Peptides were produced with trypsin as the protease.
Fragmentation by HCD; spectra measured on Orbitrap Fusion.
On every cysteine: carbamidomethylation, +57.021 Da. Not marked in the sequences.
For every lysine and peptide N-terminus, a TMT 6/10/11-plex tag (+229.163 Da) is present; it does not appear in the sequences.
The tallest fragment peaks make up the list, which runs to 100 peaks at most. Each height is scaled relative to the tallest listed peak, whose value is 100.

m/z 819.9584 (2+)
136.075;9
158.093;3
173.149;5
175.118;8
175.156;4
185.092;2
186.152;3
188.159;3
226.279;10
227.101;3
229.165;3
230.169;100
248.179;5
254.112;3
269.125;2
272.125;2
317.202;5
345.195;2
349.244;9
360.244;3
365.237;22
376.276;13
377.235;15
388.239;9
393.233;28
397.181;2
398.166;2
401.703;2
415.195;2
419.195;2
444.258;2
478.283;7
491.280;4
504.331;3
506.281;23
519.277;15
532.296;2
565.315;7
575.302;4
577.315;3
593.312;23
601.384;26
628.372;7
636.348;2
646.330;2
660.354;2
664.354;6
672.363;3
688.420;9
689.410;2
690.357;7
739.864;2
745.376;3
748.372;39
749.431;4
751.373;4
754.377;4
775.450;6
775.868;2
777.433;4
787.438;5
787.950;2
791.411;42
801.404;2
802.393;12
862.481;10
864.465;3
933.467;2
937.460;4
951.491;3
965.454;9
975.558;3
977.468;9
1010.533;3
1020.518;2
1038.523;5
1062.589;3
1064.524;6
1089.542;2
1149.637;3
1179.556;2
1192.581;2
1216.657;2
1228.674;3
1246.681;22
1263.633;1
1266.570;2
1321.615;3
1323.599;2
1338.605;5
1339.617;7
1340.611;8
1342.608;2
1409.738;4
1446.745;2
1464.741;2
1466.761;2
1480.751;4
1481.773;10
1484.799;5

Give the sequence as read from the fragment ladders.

Precursor m/z 819.9584, charge 2+, neutral mass 1637.902 Da.

From a start of water plus a proton (19.018), the y ions read from the C-terminal end:
y1 376.276: +357.258 = K(+229.16)
y2 504.331: +128.055 = Q
y3 601.384: +97.053 = P
y4 688.420: +87.036 = S
y5 775.450: +87.030 = S
y6 862.481: +87.031 = S
y7 975.558: +113.077 = L/I
y8 1062.589: +87.031 = S
y9 1149.637: +87.048 = S
y10 1246.681: +97.044 = P
From the last y ion up to MH+: 392.23 = Y with the terminal +229.16

The b ions, taken from the N-terminus, build up from a proton (1.007):
b1 393.233: +392.226 = Y with the terminal +229.16
b3 577.315: +184.082 = a gap, perhaps P + S
b4 664.354: +87.039 = S
b5 777.433: +113.079 = L/I
b6 864.465: +87.032 = S
b7 951.491: +87.026 = S
b8 1038.523: +87.032 = S
b10 1263.633: +225.110 = a gap, perhaps P + Q
Remaining mass between the last b ion and MH+ - H2O: 357.27 = K(+229.16)

matched_peptide = YPSSISSSPQK; calculated_mass = 1637.903 Da. The ladders do not distinguish L from I.

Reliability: 99%
What each peak is: 136.075 is Imm-Y | 230.169 is cleaved tag | 254.112 is int(PSS-H2O) | 272.125 is int(PSS) | 365.237 is a1 | 376.276 is y1 | 393.233 is b1 | 504.331 is y2 | 577.315 is b3 | 601.384 is y3 | 646.330 is b4-H2O | 664.354 is b4 | 688.420 is y4 | 775.450 is y5 | 777.433 is b5 | 862.481 is y6 | 864.465 is b6 | 951.491 is b7 | 975.558 is y7 | 1010.533 is a8 | 1020.518 is b8-H2O | 1038.523 is b8 | 1062.589 is y8 | 1149.637 is y9 | 1228.674 is y10-H2O | 1246.681 is y10 | 1263.633 is b10